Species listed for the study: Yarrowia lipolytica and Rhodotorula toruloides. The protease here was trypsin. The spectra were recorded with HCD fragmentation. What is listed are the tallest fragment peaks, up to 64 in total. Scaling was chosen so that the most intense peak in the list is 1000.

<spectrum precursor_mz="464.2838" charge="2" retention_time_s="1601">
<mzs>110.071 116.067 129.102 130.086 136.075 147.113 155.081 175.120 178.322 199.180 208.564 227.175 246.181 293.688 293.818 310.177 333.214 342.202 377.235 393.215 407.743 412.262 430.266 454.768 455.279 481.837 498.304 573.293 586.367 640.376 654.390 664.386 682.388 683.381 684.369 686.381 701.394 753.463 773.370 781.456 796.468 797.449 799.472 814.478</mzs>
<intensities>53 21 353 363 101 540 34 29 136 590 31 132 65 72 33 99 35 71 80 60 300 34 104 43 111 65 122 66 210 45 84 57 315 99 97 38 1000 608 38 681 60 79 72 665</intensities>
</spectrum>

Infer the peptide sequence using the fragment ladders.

Precursor: m/z 464.2838; charge: 2+; neutral mass: 926.553 Da.

In the y series, reading runs from the C-terminus and begins at water plus a proton (19.018):
y1 147.113: +128.095 = K
y2 246.181: +99.068 = V
y3 333.214: +87.033 = S
y4 430.266: +97.052 = P
y5 586.367: +156.101 = R
y6 701.394: +115.027 = D
y7 814.478: +113.084 = L/I
Taking the last y ion from MH+ leaves 113.08 = L/I

In the b series, reading runs from the N-terminus and begins at a proton (1.007):
b2 227.175: +226.168 = a gap consistent with L/I + L/I
b3 342.202: +115.027 = D
b4 498.304: +156.102 = R
b6 682.388: +184.084 = tentatively P + S, order unknown
b7 781.456: +99.068 = V
Delta (MH+ - H2O - last b): 128.09 = K

So the match is LLDRPSVK, and its mass works out to 926.555 Da. The ladders do not distinguish L from I.

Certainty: almost certain
Peak labels:
701.39,y6
781.46,b7
814.48,y7
753.46,a7
199.18,a2
147.11,y1
130.09,y1-NH3
129.10,y1-H2O
682.39,b6
407.74,y7²⁺
586.37,y5
227.18,b2
498.30,b4
455.28,prec-H2O²⁺
430.27,y4
683.38,y6-H2O
684.37,y6-NH3
654.39,a6
797.45,y7-NH3
293.69,y5²⁺
342.20,b3
246.18,y2
796.47,y7-H2O
333.21,y3